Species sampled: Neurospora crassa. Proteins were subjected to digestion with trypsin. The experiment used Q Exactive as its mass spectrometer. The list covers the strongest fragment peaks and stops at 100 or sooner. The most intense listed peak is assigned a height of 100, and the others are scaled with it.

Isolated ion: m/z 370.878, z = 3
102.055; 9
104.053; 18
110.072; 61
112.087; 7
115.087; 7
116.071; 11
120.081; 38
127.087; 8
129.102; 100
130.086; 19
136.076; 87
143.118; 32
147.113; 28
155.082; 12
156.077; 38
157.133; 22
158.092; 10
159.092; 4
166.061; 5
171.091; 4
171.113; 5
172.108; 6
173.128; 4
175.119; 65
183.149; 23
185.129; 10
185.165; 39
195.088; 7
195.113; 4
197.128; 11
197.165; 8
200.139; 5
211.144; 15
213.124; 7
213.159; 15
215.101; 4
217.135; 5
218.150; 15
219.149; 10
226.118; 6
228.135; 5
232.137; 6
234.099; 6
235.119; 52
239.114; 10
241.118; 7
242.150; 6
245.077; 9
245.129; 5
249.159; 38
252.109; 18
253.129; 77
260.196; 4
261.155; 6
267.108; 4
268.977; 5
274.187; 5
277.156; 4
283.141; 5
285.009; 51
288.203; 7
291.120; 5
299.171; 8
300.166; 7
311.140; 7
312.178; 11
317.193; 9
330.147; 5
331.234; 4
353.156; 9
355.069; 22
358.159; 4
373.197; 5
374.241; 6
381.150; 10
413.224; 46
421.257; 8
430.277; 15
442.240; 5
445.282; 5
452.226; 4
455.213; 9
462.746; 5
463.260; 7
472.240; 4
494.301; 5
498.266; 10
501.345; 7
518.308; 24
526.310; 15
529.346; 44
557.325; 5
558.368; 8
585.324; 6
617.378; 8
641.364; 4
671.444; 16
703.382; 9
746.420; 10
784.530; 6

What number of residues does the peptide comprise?
10 amino acid residues.

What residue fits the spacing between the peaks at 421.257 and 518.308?
The spacing comes out at 97.051. That corresponds to proline (P), residue mass 97.053.

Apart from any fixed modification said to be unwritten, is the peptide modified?
No reportable modification.

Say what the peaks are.
175.119  y1
274.187  y2
421.257  y3
518.308  y4
617.378  y5
746.420  y6
442.240  y7++
171.113  b2
228.135  b3
158.092  y1-NH3
143.118  a2
200.139  a3
102.055  E immonium
110.072  H immonium
112.087  R-NH3 immonium
120.081  F immonium

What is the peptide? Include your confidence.
LGGHEVPFVR [highly likely, 90%]